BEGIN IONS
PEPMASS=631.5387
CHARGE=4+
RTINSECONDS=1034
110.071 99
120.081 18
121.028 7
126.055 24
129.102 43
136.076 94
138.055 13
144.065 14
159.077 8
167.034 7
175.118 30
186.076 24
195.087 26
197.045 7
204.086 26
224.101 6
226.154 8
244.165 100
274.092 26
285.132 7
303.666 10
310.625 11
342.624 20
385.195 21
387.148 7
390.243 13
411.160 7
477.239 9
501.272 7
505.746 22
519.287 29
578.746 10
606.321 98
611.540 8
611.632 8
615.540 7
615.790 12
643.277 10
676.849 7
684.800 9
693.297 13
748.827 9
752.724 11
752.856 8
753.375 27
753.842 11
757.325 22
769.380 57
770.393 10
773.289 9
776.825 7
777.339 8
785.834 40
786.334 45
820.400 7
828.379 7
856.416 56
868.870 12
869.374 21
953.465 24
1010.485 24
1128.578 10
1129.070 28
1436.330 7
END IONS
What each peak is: y1 at 175.118; y3 at 390.243; y4 at 519.287; y5 at 606.321; y5++ at 303.666; y6 at 769.380; y6++ at 385.195; y7 at 856.416; y8 at 953.465; y8++ at 477.239; y9 at 1010.485; y9++ at 505.746; y13++ at 752.856; b2 at 195.087; b4 at 411.160; b8 at 773.289; b8++ at 387.148; b11++ at 578.746; b13++ at 693.297; b14++ at 757.325; b15++ at 785.834; y4-H2O at 501.272; b7-H2O++ at 342.624; b15-H2O++ at 776.825; b17-H2O++ at 868.870; b17-NH3++ at 869.374; precursor-CH4SO++++ at 615.540; internal FH at 285.132; imm. H at 110.071; imm. F at 120.081; imm. Y at 136.076; precursor-CH4SO++++ isotope at 615.790; b15++ isotope at 786.334
Plausible peptides:
1. HGESGSM[Oxidation]AVFHQTQGPSYSESKR [99%]
Theoretical neutral mass: 2522.1244 Da
Precursor mass error: +0.5 ppm
Intensity explained: 64%
Measured neutral mass: 2522.126 Da
Order not fixed by the main ion series: H1-G2, E3-S4, G5-A8, V9-F10, Q12-T13, S21-K22

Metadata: Source species: Homo sapiens. Sample details: material: urine; clinical group: healthy; extract: protein fraction (ultrafiltration retentate, digested); fraction: fraction 7-9; method: LC-MS/MS, Q Exactive. The method of fragmentation was HCD.